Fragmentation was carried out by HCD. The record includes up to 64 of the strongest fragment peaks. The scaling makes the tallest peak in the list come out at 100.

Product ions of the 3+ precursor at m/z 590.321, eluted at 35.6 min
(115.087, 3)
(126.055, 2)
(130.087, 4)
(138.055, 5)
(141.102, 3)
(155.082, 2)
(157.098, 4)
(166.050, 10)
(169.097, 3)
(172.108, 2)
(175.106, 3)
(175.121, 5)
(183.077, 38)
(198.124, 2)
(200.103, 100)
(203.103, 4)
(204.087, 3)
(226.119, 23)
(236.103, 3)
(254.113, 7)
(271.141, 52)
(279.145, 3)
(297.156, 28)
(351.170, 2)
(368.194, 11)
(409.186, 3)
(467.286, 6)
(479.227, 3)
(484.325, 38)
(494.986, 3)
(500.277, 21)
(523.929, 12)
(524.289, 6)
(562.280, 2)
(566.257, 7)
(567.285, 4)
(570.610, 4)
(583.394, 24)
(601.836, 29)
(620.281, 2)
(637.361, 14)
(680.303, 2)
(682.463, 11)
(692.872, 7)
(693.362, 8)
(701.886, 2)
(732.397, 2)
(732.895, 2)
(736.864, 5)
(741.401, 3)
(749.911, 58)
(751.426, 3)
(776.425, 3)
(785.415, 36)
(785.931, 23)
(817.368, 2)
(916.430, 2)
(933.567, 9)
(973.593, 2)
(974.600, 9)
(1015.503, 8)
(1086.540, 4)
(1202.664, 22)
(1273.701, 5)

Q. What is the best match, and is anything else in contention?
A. AQAPQAPGDNHVVPVLR
Match confidence: 0.99

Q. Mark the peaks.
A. 141.102 is int AP-CO; 155.082 is int PG; 169.097 is int AP; 172.108 is a2; 175.121 is y1; 183.077 is b2-NH3; 198.124 is int PQ-CO; 200.103 is b2; 226.119 is int PQ; 254.113 is b3-NH3; 271.141 is b3; 297.156 is int QAP; 351.170 is b4-NH3; 368.194 is b4; 467.286 is y8^2; 479.227 is b5-NH3; 484.325 is y4; 500.277 is y14^3; 566.257 is int PQAPGD; 567.285 is b6; 583.394 is y5; 601.836 is y11^2; 620.281 is int PGDNHV; 637.361 is y12^2; 682.463 is y6; 692.872 is y13-NH3^2; 741.401 is y14-NH3^2; 749.911 is y14^2; 776.425 is y15-H2O^2; 933.567 is y8; 1202.664 is y11; 1273.701 is y12